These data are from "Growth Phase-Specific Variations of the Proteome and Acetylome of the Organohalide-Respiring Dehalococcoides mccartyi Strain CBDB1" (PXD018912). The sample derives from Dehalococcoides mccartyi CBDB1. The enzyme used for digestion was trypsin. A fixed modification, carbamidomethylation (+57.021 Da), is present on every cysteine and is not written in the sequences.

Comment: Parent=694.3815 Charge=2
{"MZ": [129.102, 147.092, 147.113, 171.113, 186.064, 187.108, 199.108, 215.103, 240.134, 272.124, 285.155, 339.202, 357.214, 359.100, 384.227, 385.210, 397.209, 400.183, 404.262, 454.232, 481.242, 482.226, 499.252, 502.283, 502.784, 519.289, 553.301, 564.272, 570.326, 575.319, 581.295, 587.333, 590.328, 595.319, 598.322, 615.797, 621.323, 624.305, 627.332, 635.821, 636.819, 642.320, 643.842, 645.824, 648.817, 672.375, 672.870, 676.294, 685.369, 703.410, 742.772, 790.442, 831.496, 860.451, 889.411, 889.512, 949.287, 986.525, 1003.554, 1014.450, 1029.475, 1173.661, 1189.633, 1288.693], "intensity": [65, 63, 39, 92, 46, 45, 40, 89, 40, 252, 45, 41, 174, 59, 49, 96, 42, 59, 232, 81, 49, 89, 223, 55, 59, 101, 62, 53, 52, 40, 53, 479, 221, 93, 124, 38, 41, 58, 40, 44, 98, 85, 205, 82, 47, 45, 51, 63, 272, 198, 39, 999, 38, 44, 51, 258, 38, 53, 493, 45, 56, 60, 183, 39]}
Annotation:
m/z 147.113: y1 +K
m/z 404.262: y3 +TR
m/z 519.289: y4 +D
m/z 590.328: y5 +A
m/z 703.410: y6 +L
m/z 790.442: y7 +S
m/z 889.512: y8 +V
m/z 1003.554: y9 +N
m/z 502.283: y9^2
m/z 1173.661: y11 +GL
m/z 587.333: y11^2
m/z 1288.693: y12 +D
m/z 215.103: b2 +VD
m/z 272.124: b3 +G
m/z 385.210: b4 +L
m/z 499.252: b5 +N
m/z 598.322: b6 +V
m/z 621.323: b12^2
m/z 129.102: y1-18
m/z 986.525: y9-17
m/z 481.242: b5-18
m/z 482.226: b5-17
m/z 581.295: b6-17
m/z 187.108: a2
m/z 357.214: a4
m/z 570.326: a6
m/z 685.369: precursor-18^2
m/z 171.113: internal GL
m/z 285.155: internal GLN
m/z 384.227: internal GLNV
m/z 400.183: internal DGLN
m/z 502.784: y9^2 13C
Sequence: VDGLNVSLADTRK
Confidence: confident
Also possible: n/a
PTMs: none
Calculated mass: 1386.7467 Da
Error: +1.3 ppm
From protein: Probable nicotinate-nucleotide pyrophosphorylase [carboxylating] (nadC, A0A916KN84)
Location: 120-132
Protein's organism: Dehalococcoides mccartyi
Measured neutral mass: 1386.748 Da
Stretches of unproven order: T11-R12